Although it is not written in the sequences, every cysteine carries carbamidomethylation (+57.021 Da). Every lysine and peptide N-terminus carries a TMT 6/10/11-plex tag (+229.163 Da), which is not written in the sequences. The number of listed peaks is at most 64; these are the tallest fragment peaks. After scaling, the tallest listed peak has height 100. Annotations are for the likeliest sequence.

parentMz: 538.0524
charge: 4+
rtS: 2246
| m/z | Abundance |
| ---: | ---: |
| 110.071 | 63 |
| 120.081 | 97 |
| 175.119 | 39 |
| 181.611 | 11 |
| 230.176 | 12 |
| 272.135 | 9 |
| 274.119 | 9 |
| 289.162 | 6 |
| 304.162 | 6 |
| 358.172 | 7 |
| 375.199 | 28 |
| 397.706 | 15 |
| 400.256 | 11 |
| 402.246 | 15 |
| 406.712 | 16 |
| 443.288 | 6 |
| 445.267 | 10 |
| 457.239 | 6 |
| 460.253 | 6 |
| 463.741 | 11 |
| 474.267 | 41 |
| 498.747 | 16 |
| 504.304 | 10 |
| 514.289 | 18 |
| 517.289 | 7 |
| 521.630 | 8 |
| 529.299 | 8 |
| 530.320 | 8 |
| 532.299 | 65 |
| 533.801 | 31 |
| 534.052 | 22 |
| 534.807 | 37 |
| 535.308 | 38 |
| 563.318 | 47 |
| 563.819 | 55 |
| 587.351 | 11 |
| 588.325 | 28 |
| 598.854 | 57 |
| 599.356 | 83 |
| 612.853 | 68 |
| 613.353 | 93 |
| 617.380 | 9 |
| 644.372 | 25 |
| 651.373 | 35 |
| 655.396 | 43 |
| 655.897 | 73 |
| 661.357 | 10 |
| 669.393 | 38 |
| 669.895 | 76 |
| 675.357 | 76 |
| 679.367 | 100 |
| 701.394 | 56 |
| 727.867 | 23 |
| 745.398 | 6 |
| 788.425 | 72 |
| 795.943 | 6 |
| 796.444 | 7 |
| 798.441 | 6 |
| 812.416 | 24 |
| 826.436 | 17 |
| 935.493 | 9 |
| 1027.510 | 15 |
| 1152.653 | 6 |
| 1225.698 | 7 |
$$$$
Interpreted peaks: {"y1": 175.119, "y2": 289.162, "y3": 402.246, "y4": 588.325, "y5": 675.357, "y6": 812.416, "y6^2": 406.712, "b3": 443.288, "b4": 530.320, "b6^2": 400.256, "b9^2": 534.807, "b10^2": 563.318, "b11^2": 612.853, "b12^2": 669.393, "y2-NH3": 272.135, "y6-H2O^2": 397.706, "y9-H2O^2": 532.299, "y13-NH3^2": 745.398, "precursor-NH3^4": 533.801, "Imm-H": 110.071, "precursor-NH3^4 M+1": 534.052, "b9^2 M+1": 535.308, "b10^2 M+1": 563.819, "b11^2 M+1": 613.353}
What it could be:
#1 GGVSLRPGDGVIHSWLNR [confident, 99%]
Modified residues: only the fixed ones
Chemical formula: C92[13C]4H154N29[15N]O26
Bond coverage: 12 of 17
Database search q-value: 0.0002
Source protein: Aconitate hydratase B (acnB, P36683)
Location: 468-485
Measured neutral mass: 2148.180 Da

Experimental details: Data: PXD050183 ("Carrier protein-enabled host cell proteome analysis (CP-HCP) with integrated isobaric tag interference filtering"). Taxonomy: Escherichia coli. Recorded for this sample: strain: DH5-alpha; material: cell lysate digest; medium: LB broth. The digesting enzyme was trypsin. Measured on Orbitrap Fusion (HCD).